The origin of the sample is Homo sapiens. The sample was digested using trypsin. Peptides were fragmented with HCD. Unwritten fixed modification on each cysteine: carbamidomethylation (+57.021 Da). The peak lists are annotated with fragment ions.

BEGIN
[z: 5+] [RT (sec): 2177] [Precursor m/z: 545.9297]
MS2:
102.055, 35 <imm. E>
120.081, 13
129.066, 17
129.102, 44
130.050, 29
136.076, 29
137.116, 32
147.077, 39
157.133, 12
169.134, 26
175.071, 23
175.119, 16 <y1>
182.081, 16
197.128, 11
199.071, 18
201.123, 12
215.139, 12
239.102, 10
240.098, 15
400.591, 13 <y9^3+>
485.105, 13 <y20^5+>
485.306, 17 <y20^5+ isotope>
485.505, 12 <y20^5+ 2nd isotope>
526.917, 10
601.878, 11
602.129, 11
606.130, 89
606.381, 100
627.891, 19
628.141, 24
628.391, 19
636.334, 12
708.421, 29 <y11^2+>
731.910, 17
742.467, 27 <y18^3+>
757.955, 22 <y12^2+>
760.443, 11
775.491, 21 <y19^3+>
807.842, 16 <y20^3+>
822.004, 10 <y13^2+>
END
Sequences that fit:
- [Carbamyl]-SSSPVNVKKLKVSELKEELKKRR | 85%
PTMs: carbamylation on the N-terminus
Calculated monoisotopic mass: 2724.5974 Da
Mass error: +5.4 ppm
Share of listed intensity explained: 25%
Bonds covered: 8 of 22
Species: Homo sapiens
Observed mass: 2724.612 Da
Residues whose order the peaks leave open: S1-S3, N6-L10, S13-E14, L15-R22